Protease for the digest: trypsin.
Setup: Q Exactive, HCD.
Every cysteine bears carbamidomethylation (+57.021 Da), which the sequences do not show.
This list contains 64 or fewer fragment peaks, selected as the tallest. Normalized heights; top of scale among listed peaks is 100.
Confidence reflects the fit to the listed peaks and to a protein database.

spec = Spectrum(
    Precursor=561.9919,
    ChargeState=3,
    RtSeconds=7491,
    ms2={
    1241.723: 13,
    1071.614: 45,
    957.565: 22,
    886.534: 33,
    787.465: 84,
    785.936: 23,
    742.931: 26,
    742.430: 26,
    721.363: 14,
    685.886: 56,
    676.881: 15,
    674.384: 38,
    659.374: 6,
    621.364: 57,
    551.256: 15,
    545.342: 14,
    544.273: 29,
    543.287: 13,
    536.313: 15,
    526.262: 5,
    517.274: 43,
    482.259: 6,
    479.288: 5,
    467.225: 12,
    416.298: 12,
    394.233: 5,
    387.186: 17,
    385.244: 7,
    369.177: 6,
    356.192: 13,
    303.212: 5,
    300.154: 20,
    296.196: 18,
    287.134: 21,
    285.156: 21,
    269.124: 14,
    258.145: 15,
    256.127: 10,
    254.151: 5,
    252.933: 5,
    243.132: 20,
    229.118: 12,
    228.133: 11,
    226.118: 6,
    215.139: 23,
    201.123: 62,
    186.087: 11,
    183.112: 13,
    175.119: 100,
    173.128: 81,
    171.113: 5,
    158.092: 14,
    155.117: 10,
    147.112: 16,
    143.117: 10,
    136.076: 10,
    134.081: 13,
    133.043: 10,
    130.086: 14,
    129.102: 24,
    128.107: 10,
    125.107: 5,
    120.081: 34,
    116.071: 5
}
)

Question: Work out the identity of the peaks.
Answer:
147.11  y1 +K
303.21  y2 +R
416.30  y3 +L
545.34  y4 +E
674.38  y5 +E
787.47  y6 +L
394.23  y6++
886.53  y7 +V
957.57  y8 +A
479.29  y8++
1071.61  y9 +N
536.31  y9++
1241.72  y11 +GI
621.36  y11++
685.89  y12++ +E
742.43  y13++ +L
785.94  y14++ +S
201.12  b2 +LS
129.10  y1-H2O
130.09  y1-NH3
676.88  y12-H2O++
183.11  b2-H2O
296.20  b3-H2O
482.26  b5-H2O
173.13  a2
143.12  GI-CO internal
158.09  NA-CO internal
171.11  GI internal
186.09  NA internal
215.14  LE-CO internal
228.13  IN internal
243.13  LE internal
285.16  GIN internal
300.15  LEG internal
356.19  GINA internal
387.19  SLEG internal
742.93  y13++ 13C

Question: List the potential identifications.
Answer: LSLEGINAVLEELRK
How sure: 99%

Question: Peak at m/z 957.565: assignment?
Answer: m/z 957.565 is assigned as y8, that is, the last 8 residues (AVLEELRK), charge 1+.

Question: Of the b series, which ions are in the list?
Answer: b2.